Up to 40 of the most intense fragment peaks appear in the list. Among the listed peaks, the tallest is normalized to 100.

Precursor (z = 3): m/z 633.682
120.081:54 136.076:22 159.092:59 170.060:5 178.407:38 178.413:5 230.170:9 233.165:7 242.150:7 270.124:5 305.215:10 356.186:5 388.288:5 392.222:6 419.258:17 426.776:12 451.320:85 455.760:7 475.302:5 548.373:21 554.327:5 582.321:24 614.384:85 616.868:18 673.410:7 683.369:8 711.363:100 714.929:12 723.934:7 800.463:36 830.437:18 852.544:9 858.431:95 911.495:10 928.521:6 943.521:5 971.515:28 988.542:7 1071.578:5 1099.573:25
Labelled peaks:
ion	m/z
immonium F	120.081
immonium Y	136.076
immonium W	159.092
int(LQ)	242.150
tag ion	305.215
y3-NH3^2+	392.222
b1	419.258
y1	451.320
a2	554.327
b2	582.321
y2	614.384
a3	683.369
b3	711.363
y3	800.463
a4	830.437
b4	858.431
y4-NH3	911.495
y4	928.521
a5	943.521
b5	971.515
a6	1071.578
b6	1099.573
Proposed sequence: [TMTpro]-NYEFLQWYK[TMTpro]
How sure: confident
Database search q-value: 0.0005
Protein match: Ribosome-releasing factor 2, mitochondrial (GFM2, Q969S9)
Taxon: Homo sapiens
Observed mass: 1898.024 Da
Residues whose order the peaks leave open: none

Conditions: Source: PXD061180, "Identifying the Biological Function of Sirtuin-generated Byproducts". The analysed material came from Homo sapiens. Cleavage enzyme: trypsin. Acquired on Orbitrap Fusion Lumos with HCD.